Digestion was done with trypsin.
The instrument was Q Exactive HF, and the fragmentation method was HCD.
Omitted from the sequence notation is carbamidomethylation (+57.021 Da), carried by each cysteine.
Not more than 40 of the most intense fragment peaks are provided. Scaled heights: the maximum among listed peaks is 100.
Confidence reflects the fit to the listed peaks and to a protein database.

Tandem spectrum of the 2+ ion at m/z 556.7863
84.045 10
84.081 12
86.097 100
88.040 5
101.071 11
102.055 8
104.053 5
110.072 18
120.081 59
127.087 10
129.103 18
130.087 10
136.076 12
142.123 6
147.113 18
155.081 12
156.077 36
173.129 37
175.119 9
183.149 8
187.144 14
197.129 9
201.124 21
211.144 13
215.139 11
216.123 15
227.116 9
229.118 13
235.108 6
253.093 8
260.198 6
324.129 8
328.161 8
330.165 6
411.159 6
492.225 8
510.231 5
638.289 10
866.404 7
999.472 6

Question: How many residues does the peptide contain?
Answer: 9 residues in total.

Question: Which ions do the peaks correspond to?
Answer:
y1: 147.113
y2: 260.198
y8: 999.472
b2: 215.139
y1-H2O: 129.103
y1-NH3: 130.087
b2-H2O: 197.129
a2: 187.144
immonium K-NH3: 84.081
immonium L/I: 86.097
immonium D: 88.040
immonium F: 120.081

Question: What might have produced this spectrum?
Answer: ITNFDDFLK
Posterior probability: 0.99

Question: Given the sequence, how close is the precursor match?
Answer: The computed m/z is 556.7848; the error is therefore +2.8 ppm.